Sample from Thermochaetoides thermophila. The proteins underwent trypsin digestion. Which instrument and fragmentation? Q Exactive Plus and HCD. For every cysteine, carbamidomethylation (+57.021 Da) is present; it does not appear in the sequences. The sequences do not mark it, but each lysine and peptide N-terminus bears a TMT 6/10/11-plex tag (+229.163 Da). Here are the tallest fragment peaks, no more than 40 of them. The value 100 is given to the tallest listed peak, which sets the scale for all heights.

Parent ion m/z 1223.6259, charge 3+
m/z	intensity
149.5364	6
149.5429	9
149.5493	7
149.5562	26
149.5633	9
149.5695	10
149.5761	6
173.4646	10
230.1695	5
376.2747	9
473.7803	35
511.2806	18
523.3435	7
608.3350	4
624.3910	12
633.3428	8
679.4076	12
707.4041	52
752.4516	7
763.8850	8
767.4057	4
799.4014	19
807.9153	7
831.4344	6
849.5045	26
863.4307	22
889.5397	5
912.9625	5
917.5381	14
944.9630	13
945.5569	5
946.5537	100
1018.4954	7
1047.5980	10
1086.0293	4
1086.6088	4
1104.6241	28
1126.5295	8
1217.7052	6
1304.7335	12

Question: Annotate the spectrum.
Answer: y(1) +K (376.2747), y(2) +F (523.3435), y(3) +T (624.3910), y(4) +Q (752.4516), y(5) +P (849.5045), y(6) +P (946.5537), y(6)^2+ (473.7803), y(7) +T (1047.5980), y(8) +G (1104.6241), y(9) +L (1217.7052), y(10) +S (1304.7335), b(3) +GSH (511.2806), b(4) +P (608.3350), b(5) +V (707.4041), b(7) +PI (917.5381), b(10)^2+ +SNF (633.3428), b(12)^2+ +M[+15.9949]N (763.8850), b(13)^2+ +A (799.4014), b(14)^2+ +Q (863.4307), b(15)^2+ +Y (944.9630), b(16)^2+ +F (1018.4954), b(18)^2+ +SE (1126.5295), y(8)-H2O (1086.6088), a(5) (679.4076), a(7) (889.5397), whole tag (230.1695)

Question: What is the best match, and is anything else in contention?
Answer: {"GSHPVPISNFM[+15.9949]NAQYFSEISLGTPPQTFK": "confident"}

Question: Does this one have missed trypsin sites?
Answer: Missed cleavages: none.

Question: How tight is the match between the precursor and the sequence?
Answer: Theoretical m/z 1223.6323; mass error -5.2 ppm.

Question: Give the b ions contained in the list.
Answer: b3, b4, b5, b7, b10, b12, b13, b14, b15, b16 and b18.